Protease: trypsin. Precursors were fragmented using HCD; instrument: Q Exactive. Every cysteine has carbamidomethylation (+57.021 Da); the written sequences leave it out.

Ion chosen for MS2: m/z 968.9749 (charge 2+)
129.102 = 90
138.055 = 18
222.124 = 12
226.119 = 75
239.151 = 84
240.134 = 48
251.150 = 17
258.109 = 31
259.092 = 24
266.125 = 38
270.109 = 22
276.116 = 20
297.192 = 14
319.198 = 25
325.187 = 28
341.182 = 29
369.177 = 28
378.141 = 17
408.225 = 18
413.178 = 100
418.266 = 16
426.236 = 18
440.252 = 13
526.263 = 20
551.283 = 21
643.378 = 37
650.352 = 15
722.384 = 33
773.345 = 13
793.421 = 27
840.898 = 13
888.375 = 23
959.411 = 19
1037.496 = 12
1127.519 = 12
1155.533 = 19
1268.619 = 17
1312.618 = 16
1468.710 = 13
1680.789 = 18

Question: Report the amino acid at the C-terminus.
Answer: Glutamate (E).

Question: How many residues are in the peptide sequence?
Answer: Length: 17 residues.

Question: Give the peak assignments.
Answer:
239.151	b2-H2O+
240.134	b2-NH3+
251.150	internal IH
258.109	y2-H2O+
259.092	y2-NH3+
266.125	internal HQ
270.109	internal PDG
276.116	y2+
341.182	internal KPD
369.177	internal PDGV
413.178	y3+
526.263	b5+
722.384	y6+
793.421	y7+
840.898	y15++
1037.496	y9+
1312.618	b12+
1468.710	y13+
1680.789	y15+

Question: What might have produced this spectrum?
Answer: QKPDGVFQEDAPVIHQE
Estimated confidence: 99%
Next best: none in contention

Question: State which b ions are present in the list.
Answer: b5 and b12.

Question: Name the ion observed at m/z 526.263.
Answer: At m/z 526.263: b5+, corresponding to the first 5 residues (QKPDG), charge 1+.